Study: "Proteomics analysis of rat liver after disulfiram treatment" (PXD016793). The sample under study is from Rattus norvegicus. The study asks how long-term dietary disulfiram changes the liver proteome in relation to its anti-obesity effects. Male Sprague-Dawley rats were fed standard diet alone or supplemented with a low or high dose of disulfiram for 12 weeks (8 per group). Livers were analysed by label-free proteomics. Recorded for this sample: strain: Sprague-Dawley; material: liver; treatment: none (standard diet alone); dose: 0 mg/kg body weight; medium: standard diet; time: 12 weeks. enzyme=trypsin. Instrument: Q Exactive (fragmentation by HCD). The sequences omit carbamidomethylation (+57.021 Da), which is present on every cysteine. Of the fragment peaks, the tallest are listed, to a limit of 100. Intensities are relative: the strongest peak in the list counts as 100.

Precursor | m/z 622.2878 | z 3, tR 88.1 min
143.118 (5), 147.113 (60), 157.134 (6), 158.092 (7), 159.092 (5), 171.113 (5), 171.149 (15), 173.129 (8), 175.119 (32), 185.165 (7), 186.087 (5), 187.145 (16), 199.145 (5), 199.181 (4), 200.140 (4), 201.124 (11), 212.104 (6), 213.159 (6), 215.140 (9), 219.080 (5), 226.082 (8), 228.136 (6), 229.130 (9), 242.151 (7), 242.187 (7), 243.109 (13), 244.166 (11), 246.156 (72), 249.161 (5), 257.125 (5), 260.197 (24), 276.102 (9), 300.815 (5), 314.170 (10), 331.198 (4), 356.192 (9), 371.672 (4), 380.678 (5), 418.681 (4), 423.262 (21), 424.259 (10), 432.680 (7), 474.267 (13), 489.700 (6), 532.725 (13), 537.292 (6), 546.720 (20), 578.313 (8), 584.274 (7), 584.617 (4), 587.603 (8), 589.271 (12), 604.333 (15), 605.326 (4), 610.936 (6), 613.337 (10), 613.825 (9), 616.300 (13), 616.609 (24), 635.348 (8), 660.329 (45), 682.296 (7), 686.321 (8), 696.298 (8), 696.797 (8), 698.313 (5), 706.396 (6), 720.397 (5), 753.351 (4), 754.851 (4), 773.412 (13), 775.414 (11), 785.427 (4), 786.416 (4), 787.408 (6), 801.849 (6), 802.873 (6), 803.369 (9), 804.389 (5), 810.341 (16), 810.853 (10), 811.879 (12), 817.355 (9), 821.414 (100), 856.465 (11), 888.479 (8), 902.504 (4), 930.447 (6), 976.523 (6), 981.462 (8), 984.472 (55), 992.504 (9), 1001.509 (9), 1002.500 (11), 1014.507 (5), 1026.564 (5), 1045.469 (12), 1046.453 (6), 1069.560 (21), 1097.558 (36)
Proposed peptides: {"NQNINLENNLGEVEAR with a calcium ion in place of two protons (+37.947 Da) (unlocalised)": "90%"}
Precursor neutral mass: 1863.842 Da
Fragment assignments:
- 175.12: y1
- 246.16: y2
- 474.27: y4
- 660.33: y6
- 773.41: y7
- 1001.51: y9
- 698.31: y12^2
- 754.85: y13^2
- 811.88: y14^2
- 243.11: b2
- 584.27: b5
- 158.09: y1-17
- 229.13: y2-17
- 984.47: y9-17
- 802.87: y14-18^2
- 803.37: y14-17^2
- 226.08: b2-17
- 616.61: p-17^3
- 356.19: int. QNI